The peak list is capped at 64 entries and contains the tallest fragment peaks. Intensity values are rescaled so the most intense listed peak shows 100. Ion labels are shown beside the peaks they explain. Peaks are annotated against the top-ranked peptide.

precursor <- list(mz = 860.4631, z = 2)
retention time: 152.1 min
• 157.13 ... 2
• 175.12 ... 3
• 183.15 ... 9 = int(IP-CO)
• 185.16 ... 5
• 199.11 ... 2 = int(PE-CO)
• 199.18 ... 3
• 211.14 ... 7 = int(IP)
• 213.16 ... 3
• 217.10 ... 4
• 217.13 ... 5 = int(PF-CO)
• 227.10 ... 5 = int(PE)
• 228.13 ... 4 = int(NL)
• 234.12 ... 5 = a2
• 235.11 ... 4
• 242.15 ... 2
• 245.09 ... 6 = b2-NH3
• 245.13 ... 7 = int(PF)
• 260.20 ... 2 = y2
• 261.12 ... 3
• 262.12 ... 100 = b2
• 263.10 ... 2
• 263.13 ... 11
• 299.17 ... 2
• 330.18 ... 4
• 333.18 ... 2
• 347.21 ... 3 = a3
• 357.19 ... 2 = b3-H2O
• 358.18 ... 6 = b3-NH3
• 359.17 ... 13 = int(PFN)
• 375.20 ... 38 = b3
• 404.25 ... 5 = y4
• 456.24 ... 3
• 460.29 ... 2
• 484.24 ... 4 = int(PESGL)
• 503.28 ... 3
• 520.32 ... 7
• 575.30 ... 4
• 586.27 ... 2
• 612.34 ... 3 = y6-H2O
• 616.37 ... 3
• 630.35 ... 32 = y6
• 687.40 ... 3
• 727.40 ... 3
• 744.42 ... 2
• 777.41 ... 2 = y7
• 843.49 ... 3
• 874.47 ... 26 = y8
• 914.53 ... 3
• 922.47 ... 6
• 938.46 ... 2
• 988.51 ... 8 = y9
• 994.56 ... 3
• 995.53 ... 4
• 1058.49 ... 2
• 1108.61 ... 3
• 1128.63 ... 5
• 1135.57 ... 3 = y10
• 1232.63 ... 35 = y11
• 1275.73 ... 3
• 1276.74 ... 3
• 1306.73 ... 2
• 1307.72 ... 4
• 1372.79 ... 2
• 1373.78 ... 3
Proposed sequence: FNLIPFNPFPESGLK, high, 99%
Modifications: none; Formula: C84H122N18O21; Calculated monoisotopic mass: 1718.9032 Da; Explained intensity: 72%; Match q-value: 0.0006; Precursor neutral mass: 1718.912 Da; Order not shown by the fragments: F1-N2, P10-E11, S12-G13, L14-K15

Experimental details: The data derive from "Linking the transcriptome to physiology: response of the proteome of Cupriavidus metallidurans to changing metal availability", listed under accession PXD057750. Source species: Cupriavidus metallidurans CH34. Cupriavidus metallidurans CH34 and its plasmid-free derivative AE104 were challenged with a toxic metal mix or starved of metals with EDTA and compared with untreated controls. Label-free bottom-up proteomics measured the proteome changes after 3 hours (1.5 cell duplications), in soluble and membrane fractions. The sample was digested using trypsin. Measured on Orbitrap Exploris 480 (HCD).